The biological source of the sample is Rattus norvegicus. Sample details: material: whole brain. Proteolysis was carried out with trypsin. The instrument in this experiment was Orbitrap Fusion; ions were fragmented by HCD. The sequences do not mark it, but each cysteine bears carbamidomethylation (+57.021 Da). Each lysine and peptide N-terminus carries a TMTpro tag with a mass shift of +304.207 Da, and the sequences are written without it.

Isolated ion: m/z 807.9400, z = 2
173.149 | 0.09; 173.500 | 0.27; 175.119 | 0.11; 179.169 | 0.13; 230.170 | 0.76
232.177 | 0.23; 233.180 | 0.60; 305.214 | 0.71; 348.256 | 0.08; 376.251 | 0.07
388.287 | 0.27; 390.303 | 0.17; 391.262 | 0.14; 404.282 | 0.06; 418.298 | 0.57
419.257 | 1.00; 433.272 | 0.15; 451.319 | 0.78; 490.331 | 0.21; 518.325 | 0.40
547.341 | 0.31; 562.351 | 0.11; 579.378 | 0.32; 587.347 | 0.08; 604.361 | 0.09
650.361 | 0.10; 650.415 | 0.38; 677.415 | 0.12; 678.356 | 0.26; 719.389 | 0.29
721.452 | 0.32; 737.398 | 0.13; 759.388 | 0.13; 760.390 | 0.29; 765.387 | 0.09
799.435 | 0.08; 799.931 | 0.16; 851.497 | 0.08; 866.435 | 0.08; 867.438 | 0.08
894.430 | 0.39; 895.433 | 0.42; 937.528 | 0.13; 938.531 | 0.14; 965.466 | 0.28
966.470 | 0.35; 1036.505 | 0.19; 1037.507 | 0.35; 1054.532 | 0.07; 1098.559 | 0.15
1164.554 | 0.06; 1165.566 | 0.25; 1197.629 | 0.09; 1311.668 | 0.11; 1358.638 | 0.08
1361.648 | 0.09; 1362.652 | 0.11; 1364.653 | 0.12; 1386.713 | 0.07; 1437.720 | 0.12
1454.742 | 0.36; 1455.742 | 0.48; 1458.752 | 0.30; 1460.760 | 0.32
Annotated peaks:
305.214: tag ion
391.262: a1
419.257: b1
451.319: y1
490.331: a2
518.325: b2
562.351: y2-NH3
579.378: y2
650.361: a3
650.415: y3
678.356: b3
721.452: y4
737.398: a4
765.387: b4
799.435: p-NH3++
866.435: a5
867.438: a5 M+1
894.430: b5
895.433: b5 M+1
937.528: y6
938.531: y6 M+1
965.466: b6
1036.505: b7
1164.554: b8
First choice: NVCSEAAQK
Confidence: high, 99%
Modifications: only the fixed ones; Elemental formula: C55[13C]14H117N15[15N]4O22S; Calculated mass: 1613.8692 Da; Matched intensity: 44%; Cleavages seen: 8 of 8; Species: Rattus norvegicus; Observed mass: 1613.865 Da; Order taken from the database: none